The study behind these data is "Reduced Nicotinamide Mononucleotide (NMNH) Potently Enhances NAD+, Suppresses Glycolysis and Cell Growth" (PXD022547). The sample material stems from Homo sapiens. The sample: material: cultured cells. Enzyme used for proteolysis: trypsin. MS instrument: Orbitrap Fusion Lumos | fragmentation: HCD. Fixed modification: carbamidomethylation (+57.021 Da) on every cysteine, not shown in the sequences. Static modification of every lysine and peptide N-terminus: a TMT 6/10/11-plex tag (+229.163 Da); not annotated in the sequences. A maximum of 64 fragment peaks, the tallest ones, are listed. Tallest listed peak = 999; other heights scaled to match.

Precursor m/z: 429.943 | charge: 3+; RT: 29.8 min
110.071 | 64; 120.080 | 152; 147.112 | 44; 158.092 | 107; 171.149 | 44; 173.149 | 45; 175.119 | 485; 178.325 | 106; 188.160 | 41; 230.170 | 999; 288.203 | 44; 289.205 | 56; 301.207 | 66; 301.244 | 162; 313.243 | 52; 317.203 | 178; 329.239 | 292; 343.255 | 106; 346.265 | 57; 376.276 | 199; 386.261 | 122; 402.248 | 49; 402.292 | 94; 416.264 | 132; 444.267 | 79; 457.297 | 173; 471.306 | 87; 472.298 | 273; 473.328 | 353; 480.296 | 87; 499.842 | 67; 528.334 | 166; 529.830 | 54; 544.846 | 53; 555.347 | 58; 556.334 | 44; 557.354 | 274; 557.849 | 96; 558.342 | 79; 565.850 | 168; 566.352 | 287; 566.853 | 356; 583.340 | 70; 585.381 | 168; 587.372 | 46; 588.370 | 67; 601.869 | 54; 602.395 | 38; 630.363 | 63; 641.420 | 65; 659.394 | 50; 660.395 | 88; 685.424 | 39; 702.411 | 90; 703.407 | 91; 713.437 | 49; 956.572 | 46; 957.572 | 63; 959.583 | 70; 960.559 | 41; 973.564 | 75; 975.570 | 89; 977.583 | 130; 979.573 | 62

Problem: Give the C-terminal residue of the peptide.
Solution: R, arginine.

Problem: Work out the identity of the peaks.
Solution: 158.09 -> y1-NH3; 175.12 -> y1; 230.17 -> tag ion; 301.24 -> a1; 329.24 -> b1; 416.26 -> y5++; 457.30 -> b2; 480.30 -> y6++; 499.84 -> b5++; 528.33 -> b3; 557.35 -> b6++; 641.42 -> b4; 959.58 -> y6

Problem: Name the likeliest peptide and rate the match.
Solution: {"VQALKDR": "98%"}

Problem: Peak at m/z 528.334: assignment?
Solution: The peak at m/z 528.334 is the ion b3, which here means the first 3 residues (VQA), charge 1+.

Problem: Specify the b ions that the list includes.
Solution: b1, b2, b3, b4, b5 and b6.

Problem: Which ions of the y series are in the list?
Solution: y1, y5 and y6.

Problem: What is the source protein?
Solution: U6 snRNA-associated Sm-like protein LSm1 (LSM1, O15116), residues 114 to 120.